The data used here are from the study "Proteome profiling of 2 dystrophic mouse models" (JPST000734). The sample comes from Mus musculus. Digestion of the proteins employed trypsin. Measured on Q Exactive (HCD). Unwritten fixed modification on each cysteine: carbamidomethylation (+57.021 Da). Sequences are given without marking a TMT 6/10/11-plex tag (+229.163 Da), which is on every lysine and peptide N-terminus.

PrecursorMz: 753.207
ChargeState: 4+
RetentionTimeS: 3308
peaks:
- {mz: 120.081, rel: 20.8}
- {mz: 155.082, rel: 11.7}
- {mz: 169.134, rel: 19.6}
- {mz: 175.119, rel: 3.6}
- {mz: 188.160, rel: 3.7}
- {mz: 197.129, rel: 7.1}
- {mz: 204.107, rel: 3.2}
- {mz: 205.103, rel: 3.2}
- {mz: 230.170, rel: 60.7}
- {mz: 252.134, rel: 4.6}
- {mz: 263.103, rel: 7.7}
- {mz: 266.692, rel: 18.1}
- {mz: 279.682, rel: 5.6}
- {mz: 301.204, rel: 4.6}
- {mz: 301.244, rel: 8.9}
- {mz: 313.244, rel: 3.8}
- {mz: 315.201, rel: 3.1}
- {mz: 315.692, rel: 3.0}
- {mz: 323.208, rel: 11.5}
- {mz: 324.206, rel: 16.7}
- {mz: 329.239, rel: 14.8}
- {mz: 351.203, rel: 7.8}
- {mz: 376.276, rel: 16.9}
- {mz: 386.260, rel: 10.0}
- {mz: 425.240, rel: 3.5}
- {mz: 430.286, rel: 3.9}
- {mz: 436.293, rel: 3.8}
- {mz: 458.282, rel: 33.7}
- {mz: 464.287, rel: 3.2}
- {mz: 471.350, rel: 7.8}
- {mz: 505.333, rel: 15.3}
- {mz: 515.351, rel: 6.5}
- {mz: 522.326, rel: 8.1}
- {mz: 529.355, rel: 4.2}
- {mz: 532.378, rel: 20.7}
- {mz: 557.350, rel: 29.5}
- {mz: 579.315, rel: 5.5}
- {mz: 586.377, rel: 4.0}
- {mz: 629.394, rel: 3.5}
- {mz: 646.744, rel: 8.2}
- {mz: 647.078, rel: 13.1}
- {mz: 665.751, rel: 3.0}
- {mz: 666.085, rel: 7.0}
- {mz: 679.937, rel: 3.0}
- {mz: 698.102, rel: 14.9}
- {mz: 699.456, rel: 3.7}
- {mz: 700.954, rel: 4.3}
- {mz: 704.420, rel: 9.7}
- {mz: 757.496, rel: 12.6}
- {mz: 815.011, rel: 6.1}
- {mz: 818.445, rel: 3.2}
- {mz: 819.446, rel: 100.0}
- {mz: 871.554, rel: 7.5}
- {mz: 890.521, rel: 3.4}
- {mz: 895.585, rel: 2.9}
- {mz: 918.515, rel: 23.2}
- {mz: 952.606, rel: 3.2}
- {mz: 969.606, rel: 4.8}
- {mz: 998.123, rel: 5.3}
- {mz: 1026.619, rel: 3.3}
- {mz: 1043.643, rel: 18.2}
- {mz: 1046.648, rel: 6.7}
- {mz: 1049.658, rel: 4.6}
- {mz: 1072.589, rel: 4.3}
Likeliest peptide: VEVFDVPGPVLDLKPVVTN(deam)RK, confident
PTMs: deamidation on N19
Molecular formula: C131[13C]12H236N29[15N]3O37
Explained intensity: 90%
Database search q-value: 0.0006
Order not shown by the fragments: P9-V10, P15-T18
Annotated peaks: [(120.08, "Imm-F"), (155.08, "int(PG)"), (169.13, "int(VP-CO)"), (197.13, "int(VP)"), (230.17, "cleaved tag"), (252.13, "int(PGP)"), (263.10, "int(FD)"), (266.69, "y(2)++"), (301.24, "a(1)"), (315.69, "y(3)-NH3++"), (324.21, "y(3)++"), (329.24, "b(1)"), (351.20, "int(VPGP)"), (376.28, "y(1)"), (425.24, "int(PVLD)"), (430.29, "a(2)"), (458.28, "b(2)"), (464.29, "int(PGPVL)"), (471.35, "int(LK)"), (505.33, "y(9)+++"), (515.35, "y(2)-NH3"), (522.33, "y(7)++"), (529.36, "a(3)"), (532.38, "y(2)"), (557.35, "b(3)"), (579.32, "int(PGPVLD)"), (586.38, "int(DLK)"), (629.39, "y(3)-H2O"), (646.74, "y(13)+++"), (647.08, "y(13)+++ M+1"), (665.75, "y(14)+++"), (666.09, "y(14)+++ M+1"), (698.10, "y(15)+++"), (699.46, "int(LDLK)"), (700.95, "y(8)++"), (704.42, "b(4)"), (757.50, "y(9)++"), (815.01, "y(10)++"), (819.45, "b(5)"), (871.55, "y(11)++"), (890.52, "a(6)"), (895.59, "int(PVLDLK)"), (918.52, "b(6)"), (969.61, "y(13)++"), (998.12, "y(14)++"), (1026.62, "y(7)-NH3"), (1043.64, "y(7)"), (1046.65, "y(15)++"), (1072.59, "b(8)")]